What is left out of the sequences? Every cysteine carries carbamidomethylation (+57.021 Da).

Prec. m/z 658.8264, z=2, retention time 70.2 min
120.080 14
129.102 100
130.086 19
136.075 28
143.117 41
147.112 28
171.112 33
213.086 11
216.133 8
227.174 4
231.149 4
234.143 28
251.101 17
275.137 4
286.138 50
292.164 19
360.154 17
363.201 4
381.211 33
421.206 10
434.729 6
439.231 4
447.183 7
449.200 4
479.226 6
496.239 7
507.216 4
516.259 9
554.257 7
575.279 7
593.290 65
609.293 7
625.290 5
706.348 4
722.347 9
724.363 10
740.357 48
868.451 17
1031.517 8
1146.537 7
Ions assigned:
* 147.112 = y1+
* 234.143 = y2+
* 381.211 = y3+
* 496.239 = y4+
* 593.290 = y5+
* 740.357 = y6+
* 868.451 = y7+
* 434.729 = y7++
* 1031.517 = y8+
* 516.259 = y8++
* 1146.537 = y9+
* 609.293 = y10++
* 171.112 = b2+
* 286.138 = b3+
* 449.200 = b4+
* 724.363 = b6+
* 129.102 = y1-H2O+
* 130.086 = y1-NH3+
* 216.133 = y2-H2O+
* 363.201 = y3-H2O+
* 575.279 = y5-H2O+
* 722.347 = y6-H2O+
* 706.348 = b6-H2O+
* 143.117 = a2+
* 421.206 = a4+
* 213.086 = int(PD)
* 292.164 = int(YK)
* 360.154 = int(FPD)
* 439.231 = int(YKF)
* 447.183 = int(PDFS)
* 554.257 = int(DYKF)
* 120.080 = Imm-F
* 136.075 = Imm-Y
Sequence: VADYKFPDFSK, 99%
Formula: C63H89N13O18
Calculated monoisotopic mass: 1315.6449 Da
Precursor error: -5.0 ppm
Matched intensity: 94%
Cleavages seen: 10 of 10
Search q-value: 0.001
Neutral mass: 1315.638 Da
Order taken from the database: none

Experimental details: Sample origin: Nitrospira moscoviensis. The proteins were cleaved with trypsin. Data were collected on Q Exactive.